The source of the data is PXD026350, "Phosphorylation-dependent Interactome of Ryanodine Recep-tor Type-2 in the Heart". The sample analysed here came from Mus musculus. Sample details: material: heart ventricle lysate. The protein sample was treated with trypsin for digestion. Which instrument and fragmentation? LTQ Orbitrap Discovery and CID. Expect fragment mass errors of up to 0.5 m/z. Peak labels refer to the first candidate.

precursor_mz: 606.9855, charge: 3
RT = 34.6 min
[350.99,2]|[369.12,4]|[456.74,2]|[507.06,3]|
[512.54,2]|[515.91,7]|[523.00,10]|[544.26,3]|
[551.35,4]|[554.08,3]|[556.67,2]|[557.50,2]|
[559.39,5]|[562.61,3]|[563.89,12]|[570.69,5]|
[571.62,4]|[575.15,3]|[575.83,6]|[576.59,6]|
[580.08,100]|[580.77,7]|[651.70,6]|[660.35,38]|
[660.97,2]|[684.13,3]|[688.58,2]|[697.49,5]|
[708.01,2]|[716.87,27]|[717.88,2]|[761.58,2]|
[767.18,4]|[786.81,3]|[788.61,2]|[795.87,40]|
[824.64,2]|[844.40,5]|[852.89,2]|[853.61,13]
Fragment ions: 515.91 is y8^2; 559.39 is y9^2; 580.08 is b11^2; 660.35 is y5; 716.87 is y12^2; 795.87 is y14^2; 853.61 is y15^2
Peptide: IDGTIDSSPC(cam)LK(cam)VTQK (unlikely, 30%)
Neutral mass: 1817.935 Da